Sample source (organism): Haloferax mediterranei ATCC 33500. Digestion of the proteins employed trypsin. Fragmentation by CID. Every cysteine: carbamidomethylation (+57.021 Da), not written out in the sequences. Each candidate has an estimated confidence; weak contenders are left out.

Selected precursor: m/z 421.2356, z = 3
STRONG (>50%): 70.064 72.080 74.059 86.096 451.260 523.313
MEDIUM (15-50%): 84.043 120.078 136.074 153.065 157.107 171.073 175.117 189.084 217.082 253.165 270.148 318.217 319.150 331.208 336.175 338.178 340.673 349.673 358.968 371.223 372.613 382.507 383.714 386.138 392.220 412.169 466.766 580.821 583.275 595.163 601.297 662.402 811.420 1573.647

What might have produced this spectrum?
TDIRDPLLYR
Certainty: 99%

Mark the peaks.
  70.064 imm. P
  74.059 a1
  86.096 imm. L/I
  136.074 imm. Y
  157.107 y1-H2O
  175.117 y1
  189.084 a2
  217.082 b2
  331.208 y5++
  338.178 y2
  340.673 b6-H2O++
  349.673 b6++
  451.260 y3
  466.766 y7++
  523.313 y8++
  580.821 y9++
  583.275 b5-H2O
  601.297 b5
  811.420 b7